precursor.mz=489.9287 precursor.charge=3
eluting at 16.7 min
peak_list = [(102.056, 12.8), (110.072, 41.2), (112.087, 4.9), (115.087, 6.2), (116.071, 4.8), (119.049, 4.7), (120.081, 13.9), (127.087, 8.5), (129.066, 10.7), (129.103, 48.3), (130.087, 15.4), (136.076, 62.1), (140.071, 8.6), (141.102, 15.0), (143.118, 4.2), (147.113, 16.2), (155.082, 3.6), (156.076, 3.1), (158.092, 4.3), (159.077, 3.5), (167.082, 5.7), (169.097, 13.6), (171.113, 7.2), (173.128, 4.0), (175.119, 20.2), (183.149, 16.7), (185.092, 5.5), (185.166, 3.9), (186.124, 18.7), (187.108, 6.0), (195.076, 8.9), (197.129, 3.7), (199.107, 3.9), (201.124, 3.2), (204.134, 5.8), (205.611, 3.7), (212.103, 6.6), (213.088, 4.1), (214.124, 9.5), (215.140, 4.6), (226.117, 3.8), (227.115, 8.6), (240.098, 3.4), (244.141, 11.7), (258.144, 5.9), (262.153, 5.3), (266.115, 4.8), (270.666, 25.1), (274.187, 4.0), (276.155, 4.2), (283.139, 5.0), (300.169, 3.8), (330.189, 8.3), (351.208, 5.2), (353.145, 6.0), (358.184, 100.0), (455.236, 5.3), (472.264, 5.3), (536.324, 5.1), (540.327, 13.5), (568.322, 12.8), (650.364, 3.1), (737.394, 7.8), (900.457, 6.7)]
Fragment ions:
y1	147.113
y2	204.134
y3	351.208
y4	536.324
y5	650.364
y6	737.394
y7	900.457
b2	244.141
b3	358.184
b4	455.236
b5	568.322
y1-H2O	129.103
y1-NH3	130.087
y2-H2O	186.124
y2-NH3	187.108
b2-NH3	227.115
a3	330.189
a5	540.327
NP internal	212.103
NK(+57.02) internal	300.169
immonium R-NH3	112.087
immonium F	120.081
immonium Y	136.076
Likeliest peptide: SRNPIYSNK(+57.02)FGK, probability 0.90
Monoisotopic mass: 1466.7630 Da
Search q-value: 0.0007

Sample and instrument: The digestion used trypsin. Which fragmentation method? HCD.